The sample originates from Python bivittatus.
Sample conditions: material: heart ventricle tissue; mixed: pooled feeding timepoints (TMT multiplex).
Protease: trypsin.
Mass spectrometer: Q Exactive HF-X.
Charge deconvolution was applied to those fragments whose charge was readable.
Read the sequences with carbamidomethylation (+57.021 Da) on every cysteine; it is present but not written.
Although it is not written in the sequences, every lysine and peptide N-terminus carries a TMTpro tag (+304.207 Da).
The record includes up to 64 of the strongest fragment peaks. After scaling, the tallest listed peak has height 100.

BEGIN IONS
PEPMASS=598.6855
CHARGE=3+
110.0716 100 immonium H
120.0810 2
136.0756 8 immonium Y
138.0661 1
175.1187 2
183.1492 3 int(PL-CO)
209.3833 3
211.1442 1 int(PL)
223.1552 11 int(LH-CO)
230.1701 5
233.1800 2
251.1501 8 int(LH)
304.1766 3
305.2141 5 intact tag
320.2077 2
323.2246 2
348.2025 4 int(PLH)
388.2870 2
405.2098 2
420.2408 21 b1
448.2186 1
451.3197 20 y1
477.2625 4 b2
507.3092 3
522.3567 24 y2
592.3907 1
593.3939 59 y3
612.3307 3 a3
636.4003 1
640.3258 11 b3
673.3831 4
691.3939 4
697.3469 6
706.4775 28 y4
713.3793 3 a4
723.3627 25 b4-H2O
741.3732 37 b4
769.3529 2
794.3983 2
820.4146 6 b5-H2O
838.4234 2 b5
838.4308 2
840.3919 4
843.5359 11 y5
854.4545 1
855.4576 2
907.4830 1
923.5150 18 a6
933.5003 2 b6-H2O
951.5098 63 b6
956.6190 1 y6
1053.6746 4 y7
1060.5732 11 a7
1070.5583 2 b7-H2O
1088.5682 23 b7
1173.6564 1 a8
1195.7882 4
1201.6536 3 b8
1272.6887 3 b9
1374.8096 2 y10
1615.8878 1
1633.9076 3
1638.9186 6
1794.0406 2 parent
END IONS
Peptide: N[+0.9840]GYTPLHIAAK
Probability: 99%
Could also be: n/a
Modified residues: deamidation on N1
Mass error: +0.8 ppm
Matched intensity: 88%
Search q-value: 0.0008
Neutral mass: 1793.035 Da